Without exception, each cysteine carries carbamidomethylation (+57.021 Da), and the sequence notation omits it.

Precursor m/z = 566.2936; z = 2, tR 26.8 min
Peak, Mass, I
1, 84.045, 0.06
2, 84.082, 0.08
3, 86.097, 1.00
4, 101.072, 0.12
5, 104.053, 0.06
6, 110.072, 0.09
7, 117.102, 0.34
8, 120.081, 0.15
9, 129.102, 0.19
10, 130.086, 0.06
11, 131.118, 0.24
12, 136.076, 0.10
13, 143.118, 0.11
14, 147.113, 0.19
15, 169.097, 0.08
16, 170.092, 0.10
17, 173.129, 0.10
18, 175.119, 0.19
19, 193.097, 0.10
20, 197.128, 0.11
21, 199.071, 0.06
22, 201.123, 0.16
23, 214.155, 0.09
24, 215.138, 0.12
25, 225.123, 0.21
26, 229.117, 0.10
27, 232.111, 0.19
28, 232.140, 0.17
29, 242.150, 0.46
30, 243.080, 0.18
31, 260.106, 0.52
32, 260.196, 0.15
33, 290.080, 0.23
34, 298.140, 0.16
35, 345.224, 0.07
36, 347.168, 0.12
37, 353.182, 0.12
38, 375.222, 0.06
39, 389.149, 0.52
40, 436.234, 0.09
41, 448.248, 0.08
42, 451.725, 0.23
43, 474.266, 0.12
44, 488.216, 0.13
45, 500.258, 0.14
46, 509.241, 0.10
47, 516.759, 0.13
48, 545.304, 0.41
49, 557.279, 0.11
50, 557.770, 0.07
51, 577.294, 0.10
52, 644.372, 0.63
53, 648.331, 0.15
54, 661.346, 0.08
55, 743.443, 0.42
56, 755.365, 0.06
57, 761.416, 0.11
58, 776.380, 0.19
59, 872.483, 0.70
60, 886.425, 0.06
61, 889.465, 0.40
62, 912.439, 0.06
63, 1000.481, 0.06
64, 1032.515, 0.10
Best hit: VCEVVAEVAR, 0.99
PTMs: only the fixed ones | Chemical formula: C47H82N14O16S | Matched intensity: 36% | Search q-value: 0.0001 | Protein: Uncharacterized protein (PSYICH_LOCUS3710, A0A9P0CPN2) | Protein positions: 79-88
Fragment assignments: 872.483 is y8 | 644.372 is y6 | 260.106 is b2 | 389.149 is b3 | 743.443 is y7 | 545.304 is y5 | 175.119 is y1 | 232.111 is a2 | 488.216 is b4 | 516.759 is y9²⁺ | 474.266 is y4 | 1032.515 is y9 | 345.224 is y3 | 84.045 is Imm-E-H2O | 886.425 is b8

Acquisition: Species of origin: Psylliodes chrysocephalus. Recorded for this sample: material: whole body, adult females (pool of 4). Protein digestion was performed with trypsin. The instrument was Q Exactive, and the fragmentation method was HCD.